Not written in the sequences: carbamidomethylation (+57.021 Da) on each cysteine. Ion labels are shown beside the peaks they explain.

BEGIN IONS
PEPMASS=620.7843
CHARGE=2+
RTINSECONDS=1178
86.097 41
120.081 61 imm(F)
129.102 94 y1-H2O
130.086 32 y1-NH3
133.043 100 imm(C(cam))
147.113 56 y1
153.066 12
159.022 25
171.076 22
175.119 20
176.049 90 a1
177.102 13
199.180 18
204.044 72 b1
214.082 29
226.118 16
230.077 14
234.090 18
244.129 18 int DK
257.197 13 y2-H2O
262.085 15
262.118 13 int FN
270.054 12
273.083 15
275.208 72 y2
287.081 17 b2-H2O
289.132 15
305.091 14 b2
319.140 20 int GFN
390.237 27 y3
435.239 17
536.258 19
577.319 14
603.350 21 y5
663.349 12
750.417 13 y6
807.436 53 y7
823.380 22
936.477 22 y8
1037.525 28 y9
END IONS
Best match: (carb)-CTEGFNVDKK
Assignment confidence: 99%
PTMs: carbamylation on the N-terminus
Elemental formula: C51H81N15O19S
Calculated mass: 1239.5554 Da
Matched intensity: 69%
Backbone bonds with an ion: 8 of 9
Organism: Homo sapiens

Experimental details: Sample source (organism): Homo sapiens. Recorded for this sample: material: lung tissue; clinical group: lung squamous cell carcinoma tumor; method: label-free LC-MS/MS, Q Exactive, basic reversed-phase fractionation; fraction: bRPLC fraction 12. Cleaved with trypsin. For these spectra the fragmentation method was HCD.